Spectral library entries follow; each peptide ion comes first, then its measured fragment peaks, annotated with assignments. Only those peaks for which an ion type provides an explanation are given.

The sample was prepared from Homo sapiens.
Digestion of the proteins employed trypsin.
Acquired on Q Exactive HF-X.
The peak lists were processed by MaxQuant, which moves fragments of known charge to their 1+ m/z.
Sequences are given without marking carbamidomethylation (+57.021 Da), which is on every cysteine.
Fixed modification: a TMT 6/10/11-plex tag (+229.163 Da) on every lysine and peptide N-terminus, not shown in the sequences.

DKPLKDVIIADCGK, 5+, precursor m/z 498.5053
> 133.043 6.2 "immonium C(cam)"
> 230.171 10.6 "intact tag"
> 345.198 2.8 "b1"
> 376.277 11.5 "y1"
> 433.298 27.3 "y2"
> 576.302 1.4 "y3-NH3"
> 593.329 10.9 "y3"
> 674.462 1.6 "a2"
> 690.346 1.2 "y4-H2O"
> 702.457 5.1 "b2"
> 708.356 4.5 "y4"
> 761.383 1.1 "y5-H2O"
> 779.394 2.0 "y5"
> 1269.852 3.3 "b5"
> 1384.880 100.0 "b6"
> 1455.954 3.2 "a7"
> 1483.949 60.0 "b7"
> 1569.038 18.1 "a8"
> 1597.033 50.9 "b8"
> 1682.122 3.1 "a9"
> 1710.119 10.7 "b9"
> 1781.153 2.8 "b10"
> 1896.183 8.2 "b11"
Match confidence: firm

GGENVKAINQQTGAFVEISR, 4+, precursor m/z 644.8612
> 101.071 10.0 "immonium Q"
> 120.081 33.7 "immonium F"
> 175.119 32.2 "y1"
> 230.171 100.0 "intact tag"
> 243.110 9.4 "internal-NQ"
> 375.236 14.2 "y3"
> 504.278 21.1 "y4"
> 587.300 25.4 "b4"
> 603.347 21.2 "y5"
> 750.416 21.3 "y6"
> 878.477 28.1 "y8"
> 979.523 25.3 "y9"
> 1015.632 12.9 "a6"
> 1043.628 91.7 "b6"
> 1086.671 24.2 "a7"
> 1114.665 98.1 "b7"
> 1199.756 22.3 "a8"
> 1227.750 45.0 "b8"
> 1341.791 35.8 "b9"
> 1469.851 18.2 "b10"
Match confidence: firm

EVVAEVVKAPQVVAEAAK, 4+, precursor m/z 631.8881
> 101.071 8.8 "immonium Q"
> 102.055 13.5 "immonium E"
> 173.093 9.4 "internal-AE-CO"
> 201.088 18.6 "internal-AE"
> 226.119 34.0 "internal-PQ"
> 230.171 100.0 "intact tag"
> 325.188 17.2 "internal-PQV"
> 359.213 12.8 "b1"
> 376.277 61.9 "y1"
> 429.303 8.6 "y2-H2O"
> 447.314 63.1 "y2"
> 457.335 9.0 "internal-VK"
> 458.282 17.1 "b2"
> 518.351 51.7 "y3"
> 556.403 9.0 "internal-VVK"
> 557.351 24.9 "b3"
> 628.388 27.7 "b4"
> 647.395 32.3 "y4"
> 654.415 8.5 "internal-KAPQ"
> 718.432 36.7 "y5"
> 757.432 49.4 "b5"
> 856.501 25.6 "b6"
> 955.569 7.6 "b7"
> 1284.833 10.6 "a8"
> 1312.828 96.1 "b8"
> 1355.872 9.6 "a9"
> 1383.865 94.0 "b9"
> 1580.984 16.6 "a11"
> 1608.978 76.3 "b11"
> 1680.053 11.2 "a12"
> 1708.046 22.9 "b12"
Match confidence: firm